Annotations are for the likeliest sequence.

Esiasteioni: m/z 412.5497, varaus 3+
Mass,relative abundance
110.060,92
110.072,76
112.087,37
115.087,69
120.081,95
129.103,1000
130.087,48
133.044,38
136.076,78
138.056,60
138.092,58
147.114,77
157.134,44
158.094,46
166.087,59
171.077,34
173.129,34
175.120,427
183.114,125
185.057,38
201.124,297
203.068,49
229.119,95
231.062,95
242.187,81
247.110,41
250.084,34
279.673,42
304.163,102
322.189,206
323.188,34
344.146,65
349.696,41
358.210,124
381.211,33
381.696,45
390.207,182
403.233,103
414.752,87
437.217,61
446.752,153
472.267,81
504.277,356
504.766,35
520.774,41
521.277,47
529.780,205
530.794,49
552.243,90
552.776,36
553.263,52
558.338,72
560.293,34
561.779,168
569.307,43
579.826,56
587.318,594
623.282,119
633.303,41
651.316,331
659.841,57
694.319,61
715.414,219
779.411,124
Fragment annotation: 175.12 is y1 +R, 304.16 is y2 +E, 403.23 is y3 +V, 504.28 is y4 +T, 651.32 is y5 +M[+15.9949], 779.41 is y6 +K, 390.21 is y6^2, 446.75 is y7^2 +L, 561.78 is y9^2 +DD, 229.12 is b2 +LD, 344.15 is b3 +D, 158.09 is y1-NH3, 587.32 is y5-CH4SO, 633.30 is y5-H2O, 715.41 is y6-CH4SO, 358.21 is y6-CH4SO^2, 381.70 is y6-NH3^2, 414.75 is y7-CH4SO^2, 529.78 is y9-CH4SO^2, 552.78 is y9-H2O^2, 553.26 is y9-NH3^2, 201.12 is a2, 112.09 is immonium R-NH3
Best hit: LDDLKM[+15.9949]TVER 0.99
Formula: C51H90N14O19S; Error: +3.7 ppm; Backbone bonds with an ion: 9 of 9; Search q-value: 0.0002

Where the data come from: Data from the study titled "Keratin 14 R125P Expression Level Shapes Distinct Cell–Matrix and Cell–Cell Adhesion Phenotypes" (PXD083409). The sample material stems from Homo sapiens. Sample conditions: material: integrin adhesion complexes from keratinocytes; time: 72 h culture; extract: DTBP-crosslinked integrin adhesion complex isolation, in-gel trypsin digestion. Proteins were digested with trypsin. Spectra from Q Exactive HF.